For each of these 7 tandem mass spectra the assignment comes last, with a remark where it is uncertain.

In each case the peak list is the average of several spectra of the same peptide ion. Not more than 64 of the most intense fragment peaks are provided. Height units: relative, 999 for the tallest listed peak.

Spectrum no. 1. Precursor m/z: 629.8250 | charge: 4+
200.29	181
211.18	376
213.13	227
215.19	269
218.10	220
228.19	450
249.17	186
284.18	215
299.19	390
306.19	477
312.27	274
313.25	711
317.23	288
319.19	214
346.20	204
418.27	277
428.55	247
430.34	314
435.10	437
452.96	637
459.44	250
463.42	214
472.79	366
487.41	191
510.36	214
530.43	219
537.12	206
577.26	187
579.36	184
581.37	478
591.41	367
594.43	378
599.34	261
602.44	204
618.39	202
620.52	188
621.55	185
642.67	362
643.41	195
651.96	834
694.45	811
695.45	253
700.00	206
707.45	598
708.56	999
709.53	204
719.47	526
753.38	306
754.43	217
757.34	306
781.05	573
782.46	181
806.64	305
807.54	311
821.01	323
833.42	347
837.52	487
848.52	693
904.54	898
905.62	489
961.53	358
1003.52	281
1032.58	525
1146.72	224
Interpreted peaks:
319.19: y3 +GDK
418.27: y4 +V
581.37: y5 +Y
694.45: y6 +I
807.54: y7 +L
904.54: y8 +P
452.96: y8^2
1003.52: y9 +V
213.13: b2 +DP
284.18: b3 +A
757.34: b15^2
643.41: b13-H2O^2
700.00: b14-H2O^2
695.45: y6 13C
905.62: y8 13C
Top candidate: DPATGQAHTAHTN[Deamidated]LPVPLIYVGDK 98%
Bonds covered: 9 of 23
Source protein: 2,3-bisphosphoglycerate-independent phosphoglycerate mutase (gpmI, P37689)
Protein positions: 453-476
Residues whose order the peaks leave open: D1-P2, T4-P15, G22-K24

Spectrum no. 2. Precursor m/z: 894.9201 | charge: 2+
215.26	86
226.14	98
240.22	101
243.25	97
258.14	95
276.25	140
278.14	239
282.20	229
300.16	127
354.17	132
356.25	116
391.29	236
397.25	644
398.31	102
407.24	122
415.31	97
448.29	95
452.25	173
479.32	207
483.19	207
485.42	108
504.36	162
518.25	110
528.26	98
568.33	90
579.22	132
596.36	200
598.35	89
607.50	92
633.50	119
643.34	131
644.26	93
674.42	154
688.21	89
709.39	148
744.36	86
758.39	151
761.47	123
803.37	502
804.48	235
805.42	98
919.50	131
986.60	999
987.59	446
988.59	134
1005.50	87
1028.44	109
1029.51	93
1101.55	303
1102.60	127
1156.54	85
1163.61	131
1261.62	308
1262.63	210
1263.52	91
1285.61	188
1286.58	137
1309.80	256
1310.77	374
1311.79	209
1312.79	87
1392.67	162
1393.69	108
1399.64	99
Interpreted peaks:
278.14: y2 +MK
391.29: y3 +L
504.36: y4 +I
633.50: y5 +E
761.47: y6 +Q
986.60: y8 +PQ
1101.55: y9 +D
1261.62: y10 +C[Carbamidomethyl]
1392.67: y11 +M
282.20: b3 +PAL
397.25: b4 +D
528.26: b5 +M
803.37: b7 +C[Carbamidomethyl]D
1028.44: b9 +PQ
1156.54: b10 +Q
1285.61: b11 +E
398.31: b4 13C
804.48: b7 13C
987.59: y8 13C
1102.60: y9 13C
1262.63: y10 13C
1286.58: b11 13C
1393.69: y11 13C
Top candidate: PALDMC[Carbamidomethyl]DPQQEILMK 99%
Bonds covered: 10 of 14
Source protein: D-2-hydroxyglutarate dehydrogenase (ydiJ, P77748)
Protein positions: 465-479
Residues whose order the peaks leave open: P1-L3, P8-Q9, M14-K15

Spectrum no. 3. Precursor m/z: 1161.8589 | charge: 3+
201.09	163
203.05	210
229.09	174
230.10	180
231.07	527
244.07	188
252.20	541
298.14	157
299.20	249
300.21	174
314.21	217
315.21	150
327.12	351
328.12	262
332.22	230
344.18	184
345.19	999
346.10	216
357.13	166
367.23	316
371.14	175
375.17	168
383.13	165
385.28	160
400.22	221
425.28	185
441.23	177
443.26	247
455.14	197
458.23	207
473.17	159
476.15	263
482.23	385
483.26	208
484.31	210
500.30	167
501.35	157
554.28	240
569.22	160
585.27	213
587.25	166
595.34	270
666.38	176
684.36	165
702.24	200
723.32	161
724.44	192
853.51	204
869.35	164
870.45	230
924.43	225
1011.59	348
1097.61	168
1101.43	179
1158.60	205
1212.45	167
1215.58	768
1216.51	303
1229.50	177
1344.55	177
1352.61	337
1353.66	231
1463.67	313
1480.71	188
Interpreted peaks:
595.34: y5
298.14: y5^2
724.44: y6 +E
853.51: y7 +E
924.43: y8 +A
1011.59: y9 +S
1158.60: y10 +F
1215.58: y11 +G
1352.61: y12 +H
1480.71: y13 +Q
1097.61: y20^2
231.07: b2 +DD
345.19: b3 +N
344.18: y3-NH3
458.23: y4-H2O
1463.67: y13-NH3
327.12: b3-H2O
702.24: b6-NH3
1344.55: b13-NH3
203.05: a2
476.15: b4 or y4
1216.51: y11 13C
1353.66: y12 13C
Top candidate: DDNMQDAANALMAELATIDQHGFSAEEL[Label:13C(6)]DDVK 90%
Bonds covered: 12 of 31
Source protein: Probable zinc protease PqqL (pqqL, P31828)
Protein positions: 354-385
Residues whose order the peaks leave open: M4-M12, A13-D19, L28-K32

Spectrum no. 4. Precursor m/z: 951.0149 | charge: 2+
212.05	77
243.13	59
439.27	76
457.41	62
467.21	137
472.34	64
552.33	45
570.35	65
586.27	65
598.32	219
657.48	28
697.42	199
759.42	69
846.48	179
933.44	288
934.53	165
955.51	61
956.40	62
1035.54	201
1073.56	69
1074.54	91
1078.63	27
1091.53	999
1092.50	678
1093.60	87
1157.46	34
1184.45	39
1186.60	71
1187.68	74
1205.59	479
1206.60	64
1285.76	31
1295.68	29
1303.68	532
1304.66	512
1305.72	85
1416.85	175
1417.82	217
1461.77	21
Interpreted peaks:
759.42: y7
846.48: y8 +S
933.44: y9 +S
1091.53: y11 +GT
1303.68: y13 +VL
1416.85: y14 +I
598.32: b5
697.42: b6 +V
439.27: y4-NH3
1073.56: y11-H2O
1074.54: y11-NH3
1186.60: y12-H2O
1187.68: y12-NH3
1285.76: y13-H2O
467.21: b4-H2O
457.41: a4
570.35: a5
1417.82: a14
934.53: y9 13C
1092.50: y11 13C
1304.66: y13 13C
Top candidate: EELLIVLGTSSSESALPR 90%
Bonds covered: 7 of 17
Source protein: Aerobic C4-dicarboxylate transport protein (dctA, P0A830)
Protein positions: 258-275
Residues whose order the peaks leave open: E1-L4, G8-T9, S12-R18

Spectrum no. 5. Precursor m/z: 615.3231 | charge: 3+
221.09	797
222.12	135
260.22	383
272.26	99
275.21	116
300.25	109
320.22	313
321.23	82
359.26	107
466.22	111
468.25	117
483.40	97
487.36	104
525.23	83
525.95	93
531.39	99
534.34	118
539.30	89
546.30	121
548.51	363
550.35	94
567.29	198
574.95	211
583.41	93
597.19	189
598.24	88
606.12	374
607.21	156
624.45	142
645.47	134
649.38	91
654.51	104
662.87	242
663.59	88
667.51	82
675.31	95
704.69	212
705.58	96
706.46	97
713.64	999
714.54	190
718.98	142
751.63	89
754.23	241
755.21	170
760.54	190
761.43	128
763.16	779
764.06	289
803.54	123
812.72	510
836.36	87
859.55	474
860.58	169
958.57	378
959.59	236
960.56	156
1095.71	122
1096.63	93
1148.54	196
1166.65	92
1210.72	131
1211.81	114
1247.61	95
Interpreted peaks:
260.22: y2 +IK
359.26: y3 +V
531.39: y5 +AT
645.47: y6 +N
760.54: y7 +D
859.55: y8 +V
958.57: y9 +V
1095.71: y10 +H
548.51: y10^2
1210.72: y11 +N[Deamidated]
606.12: y11^2
662.87: y12^2 +N
713.64: y13^2 +T
763.16: y14^2 +V
812.72: y15^2 +V
221.09: b2 +GY
320.22: b3 +V
860.58: y8 13C
959.59: y9 13C
1096.63: y10 13C
1211.81: y11 13C
Top candidate: GYVVTNN[Deamidated]HVVDNATVIK 75%; or GYVVTN[Deamidated]NHVVDNATVIK 15%; or GYVVTNNHVVDN[Deamidated]ATVIK 5%
Source protein: Periplasmic serine endoprotease DegP (degP, P0C0V0)
Protein positions: 124-140

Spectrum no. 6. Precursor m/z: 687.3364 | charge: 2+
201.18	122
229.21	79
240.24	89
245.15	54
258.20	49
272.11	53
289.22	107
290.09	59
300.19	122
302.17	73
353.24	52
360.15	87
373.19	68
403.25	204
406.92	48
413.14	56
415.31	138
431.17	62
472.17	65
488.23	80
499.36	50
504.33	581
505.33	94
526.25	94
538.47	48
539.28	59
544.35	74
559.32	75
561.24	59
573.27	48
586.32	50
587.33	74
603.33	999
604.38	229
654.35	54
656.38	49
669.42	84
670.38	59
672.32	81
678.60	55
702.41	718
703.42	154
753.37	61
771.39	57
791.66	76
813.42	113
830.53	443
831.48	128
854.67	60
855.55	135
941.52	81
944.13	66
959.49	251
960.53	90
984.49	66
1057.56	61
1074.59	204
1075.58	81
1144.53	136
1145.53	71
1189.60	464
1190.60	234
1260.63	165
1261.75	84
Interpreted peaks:
289.22: y3 +GGR
403.25: y4 +N
504.33: y5 +T
603.33: y6 +V
302.17: y6^2
702.41: y7 +V
830.53: y8 +Q
959.49: y9 +E
1074.59: y10 +D
1189.60: y11 +D
1260.63: y12 +A
300.19: b3 +LAD
415.31: b4 +D
544.35: b5 +E
672.32: b6 +Q
771.39: b7 +V
813.42: y8-NH3
941.52: y9-H2O
526.25: b5-H2O
654.35: b6-H2O
753.37: b7-H2O
505.33: y5 13C
604.38: y6 13C
703.42: y7 13C
831.48: y8 13C
960.53: y9 13C
1075.58: y10 13C
1190.60: y11 13C
1261.75: y12 13C
Top candidate: LADDEQVVTNGGR 99%
Bonds covered: 10 of 12
Source protein: Phosphoribosylamine--glycine ligase (purD, P15640)
Protein positions: 371-383
Residues whose order the peaks leave open: G11-R13

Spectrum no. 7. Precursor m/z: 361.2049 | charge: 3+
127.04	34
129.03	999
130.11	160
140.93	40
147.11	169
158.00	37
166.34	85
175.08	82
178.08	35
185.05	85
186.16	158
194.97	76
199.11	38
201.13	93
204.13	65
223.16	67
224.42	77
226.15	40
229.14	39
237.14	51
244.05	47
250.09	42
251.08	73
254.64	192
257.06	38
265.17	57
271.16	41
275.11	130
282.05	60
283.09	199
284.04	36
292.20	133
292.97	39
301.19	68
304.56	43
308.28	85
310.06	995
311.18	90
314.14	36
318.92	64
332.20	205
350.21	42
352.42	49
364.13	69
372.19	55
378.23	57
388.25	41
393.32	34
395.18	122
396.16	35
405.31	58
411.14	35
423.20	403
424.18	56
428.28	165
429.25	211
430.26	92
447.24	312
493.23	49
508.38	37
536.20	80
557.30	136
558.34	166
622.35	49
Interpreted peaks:
147.11: y1 +K
275.11: y2 +K
332.20: y3 +G
447.24: y4 +N[Deamidated]
310.06: b3 +DGH
423.20: b4 +L
536.20: b5 +I
129.03: y1-H2O
429.25: y4-H2O
282.05: a3
395.18: a4 or b8-H2O^2
424.18: b4 13C
Top candidate: DGHLIVN[Deamidated]GKK 99%
Bonds covered: 7 of 9
Source protein: Glyceraldehyde-3-phosphate dehydrogenase A (gapA, P0A9B2)
Protein positions: 62-71
Residues whose order the peaks leave open: D1-H3

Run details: Organism: Escherichia coli. Dissociation method: HCD. Fragment tolerance: 0.5 m/z.